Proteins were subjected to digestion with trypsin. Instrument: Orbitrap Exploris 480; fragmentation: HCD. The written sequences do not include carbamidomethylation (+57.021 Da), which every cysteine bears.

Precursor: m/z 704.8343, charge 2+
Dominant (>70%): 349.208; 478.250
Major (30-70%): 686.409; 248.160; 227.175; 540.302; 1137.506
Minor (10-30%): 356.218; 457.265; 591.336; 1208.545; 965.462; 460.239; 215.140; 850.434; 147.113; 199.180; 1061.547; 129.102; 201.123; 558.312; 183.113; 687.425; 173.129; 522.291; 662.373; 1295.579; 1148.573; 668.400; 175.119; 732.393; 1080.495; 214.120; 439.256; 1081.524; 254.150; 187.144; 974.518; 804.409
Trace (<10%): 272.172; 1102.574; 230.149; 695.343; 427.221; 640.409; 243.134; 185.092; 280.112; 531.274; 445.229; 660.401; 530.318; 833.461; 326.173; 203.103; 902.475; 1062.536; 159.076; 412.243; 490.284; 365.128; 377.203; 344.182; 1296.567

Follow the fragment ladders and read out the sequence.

The 2+ precursor ion, m/z 704.8343, has neutral mass 1407.654 Da.

Take water plus a proton (19.018) as the start and read the y series from the C-terminus:
y1 147.113: +128.095 = K
y2 248.160: +101.047 = T
y3 377.203: +129.043 = E
y4 490.284: +113.081 = L/I
y6 662.373: +172.089 = a gap that fits A + T (order open)
y8 850.434: +188.061 = a gap that fits G + M, or S + T (order open)
y9 965.462: +115.028 = D
y10 1080.495: +115.033 = D
y11 1137.506: +57.011 = G
y12 1208.545: +71.039 = A
y13 1295.579: +87.034 = S
MH+ - last y ion: 113.08 = L/I

Combined: LSAGDD<188.061><172.089>LETK. These steps give only the mass of each gap. Any L could be I.

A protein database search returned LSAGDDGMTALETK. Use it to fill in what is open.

Gap 188.061 -> GM (188.062)
Gap 172.089 -> TA (172.085)
Total: 1407.655 Da calculated, 1407.654 Da from the precursor.

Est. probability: 99%
Explained peaks:
| m/z | ion |
|---|---|
| 129.102 | y1-H2O |
| 147.113 | y1 |
| 173.129 | a2 |
| 183.113 | b2-H2O |
| 201.123 | b2 |
| 230.149 | y2-H2O |
| 248.160 | y2 |
| 254.150 | b3-H2O |
| 326.173 | int. LET-H2O |
| 344.182 | int. LET |
| 377.203 | y3 |
| 490.284 | y4 |
| 662.373 | y6 |
| 850.434 | y8 |
| 965.462 | y9 |
| 1080.495 | y10 |
| 1137.506 | y11 |
| 1208.545 | y12 |
| 1295.579 | y13 |
Apparently also in the isolation window: CFGAGIVSSPSEAK [z=2] - b3 365.128, y5 531.274, y8 804.409, y10 974.518, y12 1102.574